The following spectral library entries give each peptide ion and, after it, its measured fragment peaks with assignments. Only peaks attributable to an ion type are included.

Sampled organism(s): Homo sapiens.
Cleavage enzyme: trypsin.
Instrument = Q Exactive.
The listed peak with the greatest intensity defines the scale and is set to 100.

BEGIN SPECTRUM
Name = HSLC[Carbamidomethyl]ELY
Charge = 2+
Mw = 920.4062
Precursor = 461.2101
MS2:
136.076; 14.3 = imm Y / 182.081; 19.2 = y1 / 225.098; 11.7 = b2 / 295.165; 2.3 = y2 / 338.182; 26.6 = b3 / 403.166; 3.0 = int(LC[Carbamidomethyl]E) /
498.210; 34.7 = b4 / 599.260; 27.3 = a5 / 609.249; 12.3 = b5-H2O / 627.255; 100.0 = b5
END SPECTRUM
ID confidence: 90%

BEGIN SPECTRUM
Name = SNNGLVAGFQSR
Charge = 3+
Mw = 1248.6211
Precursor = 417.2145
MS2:
120.081; 6.7 = imm F / 158.092; 1.2 = y1-NH3 / 175.119; 9.4 = y1 / 177.103; 3.2 = int(GF-CO) / 202.083; 1.9 = b2 / 205.097; 1.4 = int(GF) /
262.151; 6.5 = y2 / 269.143; 2.0 = y4^2 / 276.134; 1.2 = int(FQ) / 285.156; 2.6 = int(NGL) / 356.120; 3.6 = b4-NH3 / 390.210; 25.9 = y3 /
458.238; 7.1 = a5 / 469.205; 10.3 = b5-NH3 / 486.231; 8.7 = b5 / 537.279; 23.9 = y4 / 594.300; 100.0 = y5 / 665.338; 86.9 = y6
END SPECTRUM
ID confidence: 99%